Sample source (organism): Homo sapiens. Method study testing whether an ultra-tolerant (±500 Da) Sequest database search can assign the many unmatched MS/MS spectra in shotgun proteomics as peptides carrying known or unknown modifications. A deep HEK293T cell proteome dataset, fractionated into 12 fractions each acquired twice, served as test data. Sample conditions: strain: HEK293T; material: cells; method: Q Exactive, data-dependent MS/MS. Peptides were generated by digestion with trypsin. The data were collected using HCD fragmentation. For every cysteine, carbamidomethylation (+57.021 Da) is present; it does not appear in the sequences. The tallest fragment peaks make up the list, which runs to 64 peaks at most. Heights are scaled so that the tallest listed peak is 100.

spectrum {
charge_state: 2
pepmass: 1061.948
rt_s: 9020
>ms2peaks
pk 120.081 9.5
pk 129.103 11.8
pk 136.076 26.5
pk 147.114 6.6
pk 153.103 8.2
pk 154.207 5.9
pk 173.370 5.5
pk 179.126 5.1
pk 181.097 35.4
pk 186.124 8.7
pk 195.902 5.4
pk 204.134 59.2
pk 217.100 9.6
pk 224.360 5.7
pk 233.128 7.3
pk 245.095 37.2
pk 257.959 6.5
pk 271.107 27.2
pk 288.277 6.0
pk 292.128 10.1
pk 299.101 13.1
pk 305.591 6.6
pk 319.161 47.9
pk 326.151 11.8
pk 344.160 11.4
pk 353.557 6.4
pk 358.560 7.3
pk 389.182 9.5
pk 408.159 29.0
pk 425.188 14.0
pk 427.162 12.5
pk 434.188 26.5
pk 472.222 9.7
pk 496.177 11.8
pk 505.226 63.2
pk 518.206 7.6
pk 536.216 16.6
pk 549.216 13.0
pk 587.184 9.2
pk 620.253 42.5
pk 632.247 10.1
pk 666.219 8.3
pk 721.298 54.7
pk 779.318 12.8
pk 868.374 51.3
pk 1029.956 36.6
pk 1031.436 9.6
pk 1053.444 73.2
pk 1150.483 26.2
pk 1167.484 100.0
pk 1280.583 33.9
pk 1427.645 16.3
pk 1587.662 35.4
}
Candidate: M(ox)PYQCFINGQFTDADDGK
Probability: 99%
Mods: oxidation on M1
Elemental formula: C91H131N23O32S2
Calculated mass: 2121.8772 Da
Source protein: Mitochondrial 10-formyltetrahydrofolate dehydrogenase (ALDH1L2, Q3SY69)
Protein's organism: Homo sapiens
Order not shown by the fragments: M1-P2, G9-Q10
Peak labels: y(1) 147.114, y(2) 204.134, y(3) 319.161, y(4) 434.188, y(5) 505.226, y(6) 620.253, y(7) 721.298, y(8) 868.374, y(10) 1053.444, y(11) 1167.484, y(12) 1280.583, y(13) 1427.645, y(14) 1587.662, b(2) 245.095, b(3) 408.159, b(4) 536.216, y(1)-H2O 129.103, y(2)-H2O 186.124, b(2)-CH4SO 181.097, b(3)-CH4SO 344.160, b(4)-CH4SO 472.222, b(4)-H2O 518.206, b(5)-CH4SO 632.247, b(6)-CH4SO 779.318, a(2) 217.100, YQ internal 292.128, PYQ internal 389.182, PYQC internal 549.216, immonium F 120.081, immonium Y 136.076